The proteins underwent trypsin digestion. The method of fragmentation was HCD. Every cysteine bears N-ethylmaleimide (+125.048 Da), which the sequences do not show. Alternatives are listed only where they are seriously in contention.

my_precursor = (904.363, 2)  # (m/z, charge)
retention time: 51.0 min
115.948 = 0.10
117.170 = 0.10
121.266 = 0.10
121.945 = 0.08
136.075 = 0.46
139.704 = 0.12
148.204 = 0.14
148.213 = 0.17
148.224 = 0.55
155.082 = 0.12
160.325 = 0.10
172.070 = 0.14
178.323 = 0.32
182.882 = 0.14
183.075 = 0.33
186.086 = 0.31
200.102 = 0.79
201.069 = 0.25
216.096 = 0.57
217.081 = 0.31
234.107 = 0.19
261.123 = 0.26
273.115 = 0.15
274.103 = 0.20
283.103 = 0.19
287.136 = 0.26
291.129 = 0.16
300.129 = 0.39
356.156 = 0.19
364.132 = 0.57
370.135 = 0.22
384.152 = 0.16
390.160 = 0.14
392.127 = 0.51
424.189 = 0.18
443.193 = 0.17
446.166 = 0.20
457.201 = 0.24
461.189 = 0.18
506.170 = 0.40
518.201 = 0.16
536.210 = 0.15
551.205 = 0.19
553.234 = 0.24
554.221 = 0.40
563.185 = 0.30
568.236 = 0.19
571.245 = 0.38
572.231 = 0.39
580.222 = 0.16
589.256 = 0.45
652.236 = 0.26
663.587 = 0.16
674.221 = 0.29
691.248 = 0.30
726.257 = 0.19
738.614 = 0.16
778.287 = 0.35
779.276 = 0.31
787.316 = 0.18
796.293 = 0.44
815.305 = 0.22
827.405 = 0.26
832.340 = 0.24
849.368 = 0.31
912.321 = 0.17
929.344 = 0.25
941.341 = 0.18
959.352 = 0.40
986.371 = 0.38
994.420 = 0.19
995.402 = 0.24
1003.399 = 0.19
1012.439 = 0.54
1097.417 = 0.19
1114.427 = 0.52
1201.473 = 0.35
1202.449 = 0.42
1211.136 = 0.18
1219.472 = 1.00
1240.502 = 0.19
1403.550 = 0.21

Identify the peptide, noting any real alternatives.
  AQSSTNPYYCYNGQS, probability 99%

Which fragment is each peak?
1219.47 [y9]; 200.10 [b2]; 364.13 [int(YC-CO)]; 216.10 [y2-H2O]; 1012.44 [b9]; 392.13 [int(YC)]; 136.08 [Y immonium]; 589.26 [b6]; 796.29 [y6]; 1202.45 [y9-NH3]; 506.17 [int(CYN)]; 959.35 [y7]; 300.13 [int(NGQ)]; 572.23 [b6-NH3]; 571.25 [b6-H2O]; 1201.47 [y9-H2O]; 778.29 [y6-H2O]; 183.08 [b2-NH3]; 849.37 [b8]; 186.09 [int(GQ)]; 779.28 [y6-NH3]; 217.08 [y2-NH3]; 261.12 [int(PY)]; 287.14 [b3]; 929.34 [int(PYYCYN)]; 457.20 [b5-H2O]; 832.34 [b8-NH3]; 995.40 [b9-NH3]; 815.31 [int(PYYCY)]; 1403.55 [b11]; 274.10 [y3-NH3]; 994.42 [b9-H2O]; 234.11 [y2]; 1240.50 [b10]; 356.16 [b4-H2O]; 551.21 [y5-NH3]; 568.24 [y5]; 941.34 [y7-H2O]; 291.13 [y3]; 273.12 [y3-H2O]; 172.07 [int(NG)]; 390.16 [int(SSTN)]

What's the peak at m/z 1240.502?
The signal at m/z 1240.502 is annotated b10: the first 10 residues (AQSSTNPYYC), charge 1+.

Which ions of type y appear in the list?
y2, y3, y5, y6, y7 and y9.